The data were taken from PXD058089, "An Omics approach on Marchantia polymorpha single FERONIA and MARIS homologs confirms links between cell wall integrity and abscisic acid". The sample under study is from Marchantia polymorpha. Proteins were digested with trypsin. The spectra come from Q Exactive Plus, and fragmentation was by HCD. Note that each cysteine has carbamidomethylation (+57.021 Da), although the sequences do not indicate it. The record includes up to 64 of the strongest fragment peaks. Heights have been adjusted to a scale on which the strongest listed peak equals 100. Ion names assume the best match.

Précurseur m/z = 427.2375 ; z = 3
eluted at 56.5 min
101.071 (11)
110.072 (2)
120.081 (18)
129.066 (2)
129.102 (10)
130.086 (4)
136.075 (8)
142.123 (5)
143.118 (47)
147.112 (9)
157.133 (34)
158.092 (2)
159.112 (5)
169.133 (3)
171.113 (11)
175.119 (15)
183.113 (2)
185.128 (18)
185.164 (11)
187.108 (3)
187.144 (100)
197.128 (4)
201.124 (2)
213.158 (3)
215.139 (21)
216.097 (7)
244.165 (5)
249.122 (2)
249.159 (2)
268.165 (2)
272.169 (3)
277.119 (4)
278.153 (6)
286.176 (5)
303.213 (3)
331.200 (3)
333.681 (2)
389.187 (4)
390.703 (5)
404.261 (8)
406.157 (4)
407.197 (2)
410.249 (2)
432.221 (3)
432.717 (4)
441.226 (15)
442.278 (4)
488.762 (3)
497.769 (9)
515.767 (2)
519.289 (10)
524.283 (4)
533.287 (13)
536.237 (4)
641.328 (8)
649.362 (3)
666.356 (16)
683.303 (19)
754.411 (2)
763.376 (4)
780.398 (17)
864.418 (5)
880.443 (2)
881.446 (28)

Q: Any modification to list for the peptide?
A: No, there is none to report.

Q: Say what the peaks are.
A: 175.119 (y1) | 303.213 (y2) | 404.261 (y3) | 519.289 (y4) | 666.356 (y5) | 333.681 (y5^2) | 780.398 (y6) | 390.703 (y6^2) | 881.446 (y7) | 441.226 (y7^2) | 497.769 (y8^2) | 533.287 (y9^2) | 215.139 (b2) | 286.176 (b3) | 158.092 (y1-NH3) | 763.376 (y6-NH3) | 864.418 (y7-NH3) | 432.221 (y7-H2O^2) | 432.717 (y7-NH3^2) | 488.762 (y8-H2O^2) | 524.283 (y9-H2O^2) | 197.128 (b2-H2O) | 268.165 (b3-H2O) | 187.144 (a2) | 157.133 (int(LA-CO)) | 185.128 (int(LA)) | 216.097 (int(TN)) | 120.081 (immonium F)

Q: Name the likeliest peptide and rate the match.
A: TLALTNFDTKR 99%